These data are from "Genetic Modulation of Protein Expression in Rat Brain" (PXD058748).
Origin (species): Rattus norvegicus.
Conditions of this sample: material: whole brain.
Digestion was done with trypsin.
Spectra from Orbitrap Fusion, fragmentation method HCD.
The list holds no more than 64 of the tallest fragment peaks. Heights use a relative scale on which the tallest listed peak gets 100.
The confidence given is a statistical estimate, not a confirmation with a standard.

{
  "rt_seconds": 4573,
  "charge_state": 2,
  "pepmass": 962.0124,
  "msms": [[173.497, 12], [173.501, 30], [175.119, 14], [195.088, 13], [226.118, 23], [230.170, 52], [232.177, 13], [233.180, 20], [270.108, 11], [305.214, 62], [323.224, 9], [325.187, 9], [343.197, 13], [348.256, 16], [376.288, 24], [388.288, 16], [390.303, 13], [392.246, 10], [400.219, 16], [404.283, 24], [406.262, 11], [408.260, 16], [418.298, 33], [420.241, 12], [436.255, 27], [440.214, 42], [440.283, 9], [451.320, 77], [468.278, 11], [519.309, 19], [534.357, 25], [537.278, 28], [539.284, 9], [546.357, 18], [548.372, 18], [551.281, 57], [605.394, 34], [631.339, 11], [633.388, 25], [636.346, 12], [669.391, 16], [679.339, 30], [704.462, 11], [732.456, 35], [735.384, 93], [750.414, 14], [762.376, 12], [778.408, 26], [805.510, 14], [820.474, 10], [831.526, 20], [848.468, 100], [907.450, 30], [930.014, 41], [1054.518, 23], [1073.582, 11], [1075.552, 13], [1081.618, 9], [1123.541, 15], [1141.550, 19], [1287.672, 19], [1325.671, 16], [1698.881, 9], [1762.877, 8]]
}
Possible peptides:
* (tmtpro)-MDQVEFSIAM(ox)K(tmtpro) - 99%
PTMs: a TMTpro tag on the N-terminus, oxidation on M10 and a TMTpro tag on K11; Mass error: -1.9 ppm; Intensity explained: 43%; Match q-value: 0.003; Source protein: Intersectin-1 (Itsn1, Q9WVE9); Protein positions: 73-83; Organism: Rattus norvegicus; Neutral mass: 1922.010 Da; Residues whose order the peaks leave open: none
What each peak is:
m/z 451.320: y1
m/z 669.391: y3
m/z 436.255: b1
m/z 551.281: b2
m/z 679.339: b3
m/z 778.408: b4
m/z 907.450: b5
m/z 1054.518: b6
m/z 1141.550: b7
m/z 1325.671: b9
m/z 534.357: y2-CH4SO
m/z 605.394: y3-CH4SO
m/z 805.510: y5-CH4SO
m/z 1081.618: y7-CH4SO
m/z 735.384: y10-H2O++
m/z 1123.541: b7-H2O
m/z 408.260: a1
m/z 750.414: a4
m/z 930.014: precursor-CH4SO++
m/z 305.214: intact tag